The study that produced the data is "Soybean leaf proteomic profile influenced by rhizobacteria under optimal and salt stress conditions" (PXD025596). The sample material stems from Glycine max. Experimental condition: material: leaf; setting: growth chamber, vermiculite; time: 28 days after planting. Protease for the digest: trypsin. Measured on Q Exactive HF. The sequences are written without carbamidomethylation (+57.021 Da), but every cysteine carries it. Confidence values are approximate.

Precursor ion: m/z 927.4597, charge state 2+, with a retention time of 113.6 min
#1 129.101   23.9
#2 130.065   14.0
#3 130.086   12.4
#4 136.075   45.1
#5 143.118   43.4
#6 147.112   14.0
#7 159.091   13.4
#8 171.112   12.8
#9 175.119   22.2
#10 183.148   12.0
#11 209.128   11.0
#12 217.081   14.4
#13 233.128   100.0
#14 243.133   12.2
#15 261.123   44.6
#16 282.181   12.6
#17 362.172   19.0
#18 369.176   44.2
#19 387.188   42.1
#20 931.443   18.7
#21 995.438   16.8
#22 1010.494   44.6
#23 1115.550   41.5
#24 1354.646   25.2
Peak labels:
y1	147.112
y9	1010.494
y12	1354.646
b2	171.112
b4	387.188
b9	931.443
y1-H2O	129.101
y1-NH3	130.086
y2-NH3	261.123
b4-H2O	369.176
a2	143.118
internal DT	217.081
Suggested sequence: GIDTIACISVNDAFVMK
Certainty: 90%
Runners-up: none found
Elemental formula: C80H132N20O26S2
Error: -0.8 ppm
Share of listed intensity explained: 52%
Order taken from the database: G1-I2, D3-T4, A6-I8, V10-M16